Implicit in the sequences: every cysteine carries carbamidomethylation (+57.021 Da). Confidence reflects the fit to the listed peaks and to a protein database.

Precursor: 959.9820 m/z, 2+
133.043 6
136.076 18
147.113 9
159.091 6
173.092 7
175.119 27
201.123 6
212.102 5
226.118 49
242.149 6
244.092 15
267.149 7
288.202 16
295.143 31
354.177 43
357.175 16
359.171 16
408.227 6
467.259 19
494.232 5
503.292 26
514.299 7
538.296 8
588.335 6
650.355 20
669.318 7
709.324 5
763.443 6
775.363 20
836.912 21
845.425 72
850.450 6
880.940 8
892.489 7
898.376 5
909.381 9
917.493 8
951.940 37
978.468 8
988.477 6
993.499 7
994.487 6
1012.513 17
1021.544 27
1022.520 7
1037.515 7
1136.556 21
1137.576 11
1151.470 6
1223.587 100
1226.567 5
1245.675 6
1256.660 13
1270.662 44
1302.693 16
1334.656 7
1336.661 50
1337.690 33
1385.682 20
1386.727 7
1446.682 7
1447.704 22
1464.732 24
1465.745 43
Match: ASAPQQLSDEELFSQLR (0.99)
Modified residues: none; Formula: C82H131N23O30; Explained intensity: 50%; Backbone bonds with an ion: 12 of 16; Protein: Inner nuclear membrane protein Man1 (LEMD3, Q9Y2U8); Protein positions: 6-22
Peak labels:
  175.119 y1
  201.123 int. LS
  212.102 b3-H2O
  226.118 int. PQ
  242.149 int. QL
  288.202 y2
  354.177 int. PQQ
  467.259 int. PQQL
  503.292 y4
  650.355 y5
  669.318 int. PQQLSD
  763.443 y6
  836.912 y14-NH3++
  845.425 y14++
  880.940 y15++
  892.489 y7
  1136.556 y9
  1223.587 y10
  1336.661 y11
  1447.704 y12-NH3
  1464.732 y12

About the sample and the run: Source species: Homo sapiens. Conditions of this sample: strain: K562; treatment: none (nuclear proteome); extract: nuclear extract, FASP digest; method: label-free, SAX fractionation; fraction: SAX pH 3. Fragment ions were generated by HCD.